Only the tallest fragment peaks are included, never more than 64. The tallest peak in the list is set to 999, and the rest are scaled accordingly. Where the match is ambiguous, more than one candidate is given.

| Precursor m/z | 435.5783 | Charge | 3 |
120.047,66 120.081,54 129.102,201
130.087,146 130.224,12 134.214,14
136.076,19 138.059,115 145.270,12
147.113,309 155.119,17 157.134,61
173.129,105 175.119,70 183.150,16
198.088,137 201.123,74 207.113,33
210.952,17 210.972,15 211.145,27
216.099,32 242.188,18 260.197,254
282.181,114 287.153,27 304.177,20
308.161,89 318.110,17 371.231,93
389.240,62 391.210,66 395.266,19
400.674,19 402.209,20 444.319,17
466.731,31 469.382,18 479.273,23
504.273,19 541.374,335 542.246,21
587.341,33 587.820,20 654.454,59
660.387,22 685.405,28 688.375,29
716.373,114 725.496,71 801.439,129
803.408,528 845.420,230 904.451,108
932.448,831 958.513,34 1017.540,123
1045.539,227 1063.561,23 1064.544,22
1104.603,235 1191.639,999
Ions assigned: 120.08 imm. F | 129.10 y1-H2O | 130.09 y1-NH3 | 147.11 y1 | 173.13 a2 | 201.12 b2 | 242.19 y2-H2O | 260.20 y2 | 304.18 int. FR | 371.23 y3-H2O | 389.24 y3 | 391.21 int. SFR | 479.27 y8++ | 504.27 y4 | 542.25 int. PTVDE | 801.44 y7 | 1017.54 a9 | 1045.54 b9 | 1104.60 y9 | 1191.64 y10
First choice: LSFRPTVDELK 99%
Molecular formula: C59H97N15O18 | Calculated monoisotopic mass: 1303.7136 Da | Precursor error: -0.4 ppm | Bonds covered: 8 of 10 | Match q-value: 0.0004 | Measured neutral mass: 1303.713 Da

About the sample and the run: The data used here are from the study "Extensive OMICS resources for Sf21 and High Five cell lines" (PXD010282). Species in the dataset: Spodoptera frugiperda and Trichoplusia ni. Conditions of this sample: strain: High Five; material: cells; extract: tryptic peptides, high pH reversed-phase prefractionated; method: MaxQuant Andromeda peak list, HCD FTMS. The peptides result from digestion with trypsin. Peaks come from MaxQuant's processed lists, in which most multiply charged fragments are given as 1+.